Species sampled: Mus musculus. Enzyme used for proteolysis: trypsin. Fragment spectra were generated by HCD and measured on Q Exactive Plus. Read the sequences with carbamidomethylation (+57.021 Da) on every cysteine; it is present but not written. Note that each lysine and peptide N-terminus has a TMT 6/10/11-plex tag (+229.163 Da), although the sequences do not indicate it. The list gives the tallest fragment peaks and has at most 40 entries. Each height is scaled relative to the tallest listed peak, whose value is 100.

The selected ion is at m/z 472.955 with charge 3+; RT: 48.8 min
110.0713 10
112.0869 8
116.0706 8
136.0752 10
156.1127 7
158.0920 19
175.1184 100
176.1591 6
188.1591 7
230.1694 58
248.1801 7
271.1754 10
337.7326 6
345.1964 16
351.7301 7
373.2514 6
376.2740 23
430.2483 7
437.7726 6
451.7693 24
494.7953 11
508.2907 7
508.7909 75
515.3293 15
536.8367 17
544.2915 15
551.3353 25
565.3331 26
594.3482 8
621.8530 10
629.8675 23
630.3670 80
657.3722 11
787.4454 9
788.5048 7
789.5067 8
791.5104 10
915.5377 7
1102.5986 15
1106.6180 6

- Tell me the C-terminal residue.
  Arginine, R.

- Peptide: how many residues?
  8 residues long.

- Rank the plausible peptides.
  N(deam)KAENLLR, confident

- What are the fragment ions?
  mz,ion
175.1184,y1+
508.7909,b5++
230.1694,whole tag
565.3331,b6++
451.7693,b4++
158.0920,y1-NH3+
536.8367,y7++
345.1964,b1+
515.3293,y4+
271.1754,y2-NH3+
112.0869,imm. R-NH3
351.7301,b2++

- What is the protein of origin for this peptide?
  Phosphatidylinositol 3-kinase regulatory subunit alpha (Pik3r1, P26450), residues 632 to 639.

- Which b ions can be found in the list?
  b1, b2, b4, b5 and b6.

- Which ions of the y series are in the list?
  y1, y4 and y7.

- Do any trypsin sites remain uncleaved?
  1 (after K2).